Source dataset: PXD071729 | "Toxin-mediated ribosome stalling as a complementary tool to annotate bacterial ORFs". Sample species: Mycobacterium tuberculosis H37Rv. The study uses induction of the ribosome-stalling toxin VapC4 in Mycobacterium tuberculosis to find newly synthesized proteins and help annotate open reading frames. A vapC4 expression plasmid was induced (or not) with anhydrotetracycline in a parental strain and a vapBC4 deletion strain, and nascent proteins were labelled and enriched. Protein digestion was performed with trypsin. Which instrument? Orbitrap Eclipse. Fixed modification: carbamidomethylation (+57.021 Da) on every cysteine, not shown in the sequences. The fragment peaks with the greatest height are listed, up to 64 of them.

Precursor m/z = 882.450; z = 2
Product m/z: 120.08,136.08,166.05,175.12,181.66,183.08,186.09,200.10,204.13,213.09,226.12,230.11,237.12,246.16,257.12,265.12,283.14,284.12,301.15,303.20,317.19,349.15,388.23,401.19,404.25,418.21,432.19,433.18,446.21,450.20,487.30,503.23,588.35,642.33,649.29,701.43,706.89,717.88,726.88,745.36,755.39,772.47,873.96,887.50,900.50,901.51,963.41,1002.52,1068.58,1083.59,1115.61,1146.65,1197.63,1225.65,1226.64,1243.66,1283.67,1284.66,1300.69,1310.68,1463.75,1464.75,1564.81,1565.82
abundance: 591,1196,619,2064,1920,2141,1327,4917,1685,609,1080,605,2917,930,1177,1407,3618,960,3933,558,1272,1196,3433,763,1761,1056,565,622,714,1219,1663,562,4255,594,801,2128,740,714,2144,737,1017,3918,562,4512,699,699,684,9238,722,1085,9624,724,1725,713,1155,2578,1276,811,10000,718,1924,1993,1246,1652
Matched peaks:
175.12	y1 +R
246.16	y2 +A
317.19	y3 +A
388.23	y4 +A
487.30	y5 +V
588.35	y6 +T
701.43	y7 +L
772.47	y8 +A
887.50	y9 +D
1002.52	y10 +D
1115.61	y11 +L
1243.66	y12 +Q
1300.69	y13 +G
1463.75	y14 +Y
1564.81	y15 +T
200.10	b2 +AQ
301.15	b3 +T
649.29	b6 +YGQ
1225.65	y12-18
1226.64	y12-17
1283.67	y13-17
642.33	y13-17^2
183.08	b2-17
283.14	b3-18
284.12	b3-17
446.21	b4-18
503.23	b5-18
745.36	b7-17
230.11	internal-QT
237.12	internal-TY-28
265.12	internal-TY
349.15	internal-YGQ
450.20	internal-QTYG
136.08	Imm-Y
1464.75	y14 isotope
1565.82	y15 isotope
Possible identities:
* AQTYGQLDDALTVAAAR (near certain, 99%)
Modified residues: none
Formula: C75H122N22O27
Calculated mass: 1762.8850 Da
Bond coverage: 15 of 16
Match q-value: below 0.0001
Source protein: Alpha-keto-acid decarboxylase (kdc, P9WG37)
Probably mixed in: ANAGPGTNGSQFFITVGK (2+), giving b2 186.09, y2 204.13, b3 257.12, y3 303.20, y4 404.25, y10 1083.59, y11 1197.63